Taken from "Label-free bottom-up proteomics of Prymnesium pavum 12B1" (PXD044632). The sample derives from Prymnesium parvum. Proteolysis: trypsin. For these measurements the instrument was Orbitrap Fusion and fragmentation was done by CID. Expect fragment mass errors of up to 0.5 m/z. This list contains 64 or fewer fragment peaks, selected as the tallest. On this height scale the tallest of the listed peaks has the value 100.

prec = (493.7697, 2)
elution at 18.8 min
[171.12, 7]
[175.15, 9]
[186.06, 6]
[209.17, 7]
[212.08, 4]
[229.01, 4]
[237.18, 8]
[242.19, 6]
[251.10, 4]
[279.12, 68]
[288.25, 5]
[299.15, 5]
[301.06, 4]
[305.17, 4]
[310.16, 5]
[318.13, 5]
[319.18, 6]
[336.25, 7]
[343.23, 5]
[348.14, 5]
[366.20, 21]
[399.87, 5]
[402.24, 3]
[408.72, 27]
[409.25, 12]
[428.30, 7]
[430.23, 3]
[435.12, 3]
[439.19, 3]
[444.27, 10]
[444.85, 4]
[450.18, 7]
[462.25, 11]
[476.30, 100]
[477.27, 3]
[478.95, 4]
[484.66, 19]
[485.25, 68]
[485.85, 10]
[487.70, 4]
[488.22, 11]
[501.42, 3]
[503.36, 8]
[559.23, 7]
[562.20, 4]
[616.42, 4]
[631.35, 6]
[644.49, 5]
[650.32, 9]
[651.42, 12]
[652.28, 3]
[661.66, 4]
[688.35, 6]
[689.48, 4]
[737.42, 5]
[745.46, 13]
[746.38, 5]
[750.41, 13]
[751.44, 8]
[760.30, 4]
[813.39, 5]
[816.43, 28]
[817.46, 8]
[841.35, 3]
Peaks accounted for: y1 (175.15), y2 (288.25), y3 (402.24), y4 (503.36), y5 (631.35), y6 (688.35), y7 (745.46), y8 (816.43), y8(2+) (408.72), y9(2+) (444.27), b2 (171.12), b3 (242.19), b4 (299.15), parent-18(2+) (484.66), y7 isotope (746.38), y8 isotope (817.46)
Peptide call: VAAGGQTNLR
How sure: high
PTMs: none; Mass error: -5.7 ppm; Bond coverage: 9 of 9; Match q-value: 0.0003